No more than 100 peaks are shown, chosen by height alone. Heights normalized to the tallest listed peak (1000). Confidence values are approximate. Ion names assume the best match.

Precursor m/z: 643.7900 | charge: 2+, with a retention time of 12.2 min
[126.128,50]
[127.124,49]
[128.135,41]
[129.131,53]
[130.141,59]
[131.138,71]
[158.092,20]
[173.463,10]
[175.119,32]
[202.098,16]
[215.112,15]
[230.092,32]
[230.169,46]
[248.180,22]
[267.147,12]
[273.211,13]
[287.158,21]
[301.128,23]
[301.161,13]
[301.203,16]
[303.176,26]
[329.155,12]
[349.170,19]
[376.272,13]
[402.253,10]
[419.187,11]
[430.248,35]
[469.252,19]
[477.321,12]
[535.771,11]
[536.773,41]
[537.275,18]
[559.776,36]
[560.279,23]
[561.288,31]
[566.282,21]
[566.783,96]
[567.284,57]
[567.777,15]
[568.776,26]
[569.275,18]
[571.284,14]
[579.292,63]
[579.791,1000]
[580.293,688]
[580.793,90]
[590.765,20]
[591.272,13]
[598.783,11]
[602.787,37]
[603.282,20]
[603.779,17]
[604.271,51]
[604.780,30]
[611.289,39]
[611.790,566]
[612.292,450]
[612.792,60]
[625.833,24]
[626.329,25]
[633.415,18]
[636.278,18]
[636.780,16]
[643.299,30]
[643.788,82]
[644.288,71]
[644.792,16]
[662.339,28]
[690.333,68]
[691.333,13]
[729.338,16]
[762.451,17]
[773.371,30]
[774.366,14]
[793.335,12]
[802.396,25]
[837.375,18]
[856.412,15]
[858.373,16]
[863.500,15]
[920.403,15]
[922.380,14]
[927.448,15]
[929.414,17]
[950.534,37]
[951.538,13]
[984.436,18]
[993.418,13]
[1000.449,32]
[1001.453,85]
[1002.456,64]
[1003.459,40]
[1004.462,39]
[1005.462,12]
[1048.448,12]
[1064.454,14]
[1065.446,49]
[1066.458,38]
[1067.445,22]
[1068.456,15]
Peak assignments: 126.128 tag reporter, 127.124 tag reporter, 128.135 tag reporter, 129.131 tag reporter, 130.141 tag reporter, 131.138 tag reporter, 158.092 y1-NH3, 175.119 y1, 215.112 y2-NH3, 230.169 tag ion, 273.211 a1, 301.203 b1, 303.176 y3, 402.253 a2, 430.248 b2, 561.288 b3, 611.790 precursor-CH4SO++, 612.292 precursor-CH4SO++ iso1, 612.792 precursor-CH4SO++ iso2, 643.788 precursor++, 644.288 precursor++ iso1, 644.792 precursor++ iso2, 662.339 a4, 690.333 b4, 691.333 b4 iso1, 773.371 b5-CH4SO, 793.335 y7-CH4SO, 837.375 b5, 920.403 b6-CH4SO
Candidate: (+229.16)-AEMEM(+15.99)M(+15.99)AGR
Chance of being right: 90%
Chemical formula: C47[13C]4H88N13[15N]O18S3 | Precursor mass error: -1.0 ppm | Measured neutral mass: 1285.565 Da

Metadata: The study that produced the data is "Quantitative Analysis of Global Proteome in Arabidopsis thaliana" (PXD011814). This one is from Arabidopsis thaliana. Recorded for this sample: material: seedling. Enzymatic digestion was performed using trypsin. Setup: Q Exactive, HCD.